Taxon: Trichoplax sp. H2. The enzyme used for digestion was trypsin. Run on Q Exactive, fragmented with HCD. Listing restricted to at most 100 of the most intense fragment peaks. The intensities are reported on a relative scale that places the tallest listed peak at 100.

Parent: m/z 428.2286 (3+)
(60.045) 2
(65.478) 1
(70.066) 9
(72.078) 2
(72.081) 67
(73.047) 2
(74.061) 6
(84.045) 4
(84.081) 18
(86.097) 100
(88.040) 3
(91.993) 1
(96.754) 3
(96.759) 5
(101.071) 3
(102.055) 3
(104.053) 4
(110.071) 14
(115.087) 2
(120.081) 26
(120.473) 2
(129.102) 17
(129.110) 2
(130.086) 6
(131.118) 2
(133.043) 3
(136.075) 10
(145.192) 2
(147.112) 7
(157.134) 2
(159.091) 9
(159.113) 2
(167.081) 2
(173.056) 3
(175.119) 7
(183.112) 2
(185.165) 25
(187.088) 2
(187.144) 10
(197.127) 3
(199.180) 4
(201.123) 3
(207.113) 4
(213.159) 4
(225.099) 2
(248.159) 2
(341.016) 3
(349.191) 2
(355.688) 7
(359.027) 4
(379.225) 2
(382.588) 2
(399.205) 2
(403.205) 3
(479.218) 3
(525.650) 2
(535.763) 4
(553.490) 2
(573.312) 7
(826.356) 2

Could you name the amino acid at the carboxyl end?
The residue is arginine (R).

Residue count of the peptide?
12 residues.

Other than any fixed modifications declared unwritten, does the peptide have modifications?
Yes, this peptide has carbamidomethylation on C4.

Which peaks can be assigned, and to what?
y1: 175.119
y4: 403.205
y8^2+: 399.205
y9^2+: 479.218
y10^2+: 535.763
b2: 213.159
b5: 573.312
b6^2+: 355.688
a2: 185.165
internal-SH: 225.099
Imm-S: 60.045
Imm-V: 72.081
Imm-L/I: 86.097
Imm-H: 110.071
Imm-C(cam): 133.043

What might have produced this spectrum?
VLIC(+57.02)SHGLGGNR, probability 99%

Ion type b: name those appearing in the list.
b2, b5 and b6.

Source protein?
1-alkyl-2-acetylglycerophosphocholine esterase (TRIADDRAFT_58423, B3S294, Trichoplax adhaerens), residues 84 to 95.